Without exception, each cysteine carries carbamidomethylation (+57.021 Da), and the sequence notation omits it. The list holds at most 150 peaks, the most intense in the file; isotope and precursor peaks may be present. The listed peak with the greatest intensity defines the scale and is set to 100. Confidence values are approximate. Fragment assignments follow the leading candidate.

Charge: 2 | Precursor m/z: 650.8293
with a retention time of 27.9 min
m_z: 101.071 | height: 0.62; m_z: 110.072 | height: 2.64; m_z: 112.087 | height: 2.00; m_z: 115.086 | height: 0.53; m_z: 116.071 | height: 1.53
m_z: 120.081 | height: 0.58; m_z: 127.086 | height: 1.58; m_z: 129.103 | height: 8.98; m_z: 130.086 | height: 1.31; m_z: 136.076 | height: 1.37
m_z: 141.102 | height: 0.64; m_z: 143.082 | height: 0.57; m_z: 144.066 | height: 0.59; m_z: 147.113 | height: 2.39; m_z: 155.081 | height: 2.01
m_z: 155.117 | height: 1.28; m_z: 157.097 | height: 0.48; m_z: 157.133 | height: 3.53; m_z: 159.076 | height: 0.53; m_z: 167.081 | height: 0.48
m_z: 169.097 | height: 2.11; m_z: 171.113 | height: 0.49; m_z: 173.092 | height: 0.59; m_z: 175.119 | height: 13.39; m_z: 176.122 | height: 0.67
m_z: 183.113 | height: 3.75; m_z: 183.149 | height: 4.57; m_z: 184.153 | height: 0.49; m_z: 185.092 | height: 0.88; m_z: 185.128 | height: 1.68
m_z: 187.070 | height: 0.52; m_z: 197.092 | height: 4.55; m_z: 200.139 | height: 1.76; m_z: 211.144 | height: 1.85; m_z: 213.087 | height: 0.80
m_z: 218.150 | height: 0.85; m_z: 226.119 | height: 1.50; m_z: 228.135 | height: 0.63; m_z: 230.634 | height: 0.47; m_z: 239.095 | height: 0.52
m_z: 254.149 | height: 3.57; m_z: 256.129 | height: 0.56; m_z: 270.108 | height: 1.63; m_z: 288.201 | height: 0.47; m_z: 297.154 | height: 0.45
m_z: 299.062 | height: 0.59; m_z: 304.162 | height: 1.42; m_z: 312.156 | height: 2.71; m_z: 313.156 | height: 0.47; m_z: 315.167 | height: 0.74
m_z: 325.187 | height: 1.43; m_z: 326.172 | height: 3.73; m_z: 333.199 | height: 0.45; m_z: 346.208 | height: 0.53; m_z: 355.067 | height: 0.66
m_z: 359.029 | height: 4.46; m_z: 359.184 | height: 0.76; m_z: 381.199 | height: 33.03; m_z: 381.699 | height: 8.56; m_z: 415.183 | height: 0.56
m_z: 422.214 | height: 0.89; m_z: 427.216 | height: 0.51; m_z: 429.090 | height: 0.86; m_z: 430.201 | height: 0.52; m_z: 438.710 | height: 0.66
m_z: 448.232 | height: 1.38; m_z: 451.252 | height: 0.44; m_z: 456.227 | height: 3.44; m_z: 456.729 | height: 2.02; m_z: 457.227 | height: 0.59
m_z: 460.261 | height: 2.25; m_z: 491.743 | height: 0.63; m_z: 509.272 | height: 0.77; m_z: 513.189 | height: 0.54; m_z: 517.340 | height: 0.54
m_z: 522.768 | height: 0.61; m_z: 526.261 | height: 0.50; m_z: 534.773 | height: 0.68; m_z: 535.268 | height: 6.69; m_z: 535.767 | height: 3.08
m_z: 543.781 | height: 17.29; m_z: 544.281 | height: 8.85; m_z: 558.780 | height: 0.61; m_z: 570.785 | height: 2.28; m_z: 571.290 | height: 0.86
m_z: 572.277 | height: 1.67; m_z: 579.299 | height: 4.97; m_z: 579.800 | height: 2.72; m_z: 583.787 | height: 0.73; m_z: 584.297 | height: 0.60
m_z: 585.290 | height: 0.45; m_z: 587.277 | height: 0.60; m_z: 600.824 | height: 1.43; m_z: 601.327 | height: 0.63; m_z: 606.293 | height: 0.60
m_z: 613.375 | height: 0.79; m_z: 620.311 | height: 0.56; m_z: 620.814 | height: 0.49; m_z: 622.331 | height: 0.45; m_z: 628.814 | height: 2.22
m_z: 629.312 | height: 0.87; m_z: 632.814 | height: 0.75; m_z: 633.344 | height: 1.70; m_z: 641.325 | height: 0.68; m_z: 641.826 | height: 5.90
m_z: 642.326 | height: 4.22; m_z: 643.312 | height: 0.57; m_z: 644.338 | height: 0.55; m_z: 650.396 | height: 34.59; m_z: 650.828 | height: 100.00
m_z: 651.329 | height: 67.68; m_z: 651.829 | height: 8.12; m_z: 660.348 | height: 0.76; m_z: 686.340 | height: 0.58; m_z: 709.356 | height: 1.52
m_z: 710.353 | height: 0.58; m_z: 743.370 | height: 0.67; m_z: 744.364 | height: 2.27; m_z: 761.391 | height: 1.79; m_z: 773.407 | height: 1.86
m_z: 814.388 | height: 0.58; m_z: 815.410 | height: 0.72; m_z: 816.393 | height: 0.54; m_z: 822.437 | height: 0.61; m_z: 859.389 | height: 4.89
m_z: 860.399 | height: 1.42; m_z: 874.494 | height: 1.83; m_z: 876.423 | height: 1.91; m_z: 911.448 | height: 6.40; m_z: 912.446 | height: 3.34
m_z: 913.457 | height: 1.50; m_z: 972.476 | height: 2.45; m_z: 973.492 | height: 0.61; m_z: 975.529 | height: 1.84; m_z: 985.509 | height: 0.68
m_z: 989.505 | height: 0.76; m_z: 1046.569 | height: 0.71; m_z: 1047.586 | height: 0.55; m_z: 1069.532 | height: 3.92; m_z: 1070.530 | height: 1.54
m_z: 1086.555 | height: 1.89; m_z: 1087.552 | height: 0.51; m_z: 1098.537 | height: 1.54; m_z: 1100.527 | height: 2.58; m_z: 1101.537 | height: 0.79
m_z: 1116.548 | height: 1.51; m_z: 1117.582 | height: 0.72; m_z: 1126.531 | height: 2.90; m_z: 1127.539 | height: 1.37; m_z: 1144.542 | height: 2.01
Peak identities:
175.119: y1 +R
304.162: y2 +E
460.261: y3 +R
660.348: y5 +AE
761.391: y6 +T
381.199: y6^2+
876.423: y7 +D
438.710: y7^2+
989.505: y8 +I
1086.555: y9 +P
543.781: y9^2+
579.299: y10^2+ +A
144.066: b1 +(+42.01)-T
312.156: b3 +AP
1126.531: b10
572.277: y4-17
643.312: y5-17
744.364: y6-17
859.389: y7-17
430.201: y7-17^2+
972.476: y8-17
1069.532: y9-17
534.773: y9-18^2+
535.268: y9-17^2+
570.785: y10-17^2+
197.092: b2-18
116.071: a1
1098.537: a10
641.826: prec-18^2+
650.828: prec^2+
141.102: internal-AP-28
155.081: internal-TA-18
169.097: internal-AP
173.092: internal-TA
183.149: internal-PI-28
211.144: internal-PI
326.172: internal-PID
427.216: internal-PIDT
112.087: R-17 immonium
176.122: y1 13C
184.153: internal-PI-28 13C
313.156: b3 13C
381.699: y6^2+ 13C
535.767: y9-17^2+ 13C
544.281: y9^2+ 13C
571.290: y10-17^2+ 13C
579.800: y10^2+ 13C
642.326: prec-18^2+ 13C
651.329: prec^2+ 13C
651.829: prec^2+ 13C2
860.399: y7-17 13C
1070.530: y9-17 13C
1087.552: y9 13C
1127.539: b10 13C
Possible peptides:
#1 (+42.01)-TAPIDTAERER, secure
Mods: acetylation on the N-terminus | Monoisotopic mass: 1299.6419 Da | Precursor error: +1.7 ppm | Share of listed intensity explained: 70% | Cleavages seen: 9 of 10 | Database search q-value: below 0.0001 | Protein's organism: Frankia alni | Precursor neutral mass: 1299.644 Da

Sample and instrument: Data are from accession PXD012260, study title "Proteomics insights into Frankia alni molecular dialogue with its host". The sample was obtained from Frankia alni ACN14a. The sample: strain: ACN14a. Enzymatic digestion was performed using trypsin. Data acquired on Q Exactive.